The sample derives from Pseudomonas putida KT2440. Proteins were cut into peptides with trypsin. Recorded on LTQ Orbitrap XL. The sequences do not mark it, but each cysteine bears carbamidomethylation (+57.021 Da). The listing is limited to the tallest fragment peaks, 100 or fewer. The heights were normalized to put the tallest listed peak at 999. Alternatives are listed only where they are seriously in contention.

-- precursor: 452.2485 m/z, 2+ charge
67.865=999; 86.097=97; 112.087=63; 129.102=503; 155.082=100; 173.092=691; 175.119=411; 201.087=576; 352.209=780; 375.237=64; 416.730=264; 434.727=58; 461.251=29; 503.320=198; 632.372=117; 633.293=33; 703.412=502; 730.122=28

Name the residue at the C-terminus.
Arginine, i.e. R.

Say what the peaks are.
{"175.119": "y1 +R", "375.237": "y3 +TV", "632.372": "y5 +EK", "703.412": "y6 +A", "352.209": "y6^2+", "416.730": "y7^2+ +E", "201.087": "b2 +AE", "173.092": "a2", "112.087": "R-NH3 immonium"}

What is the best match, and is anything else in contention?
1. AEAEKTVR (98%)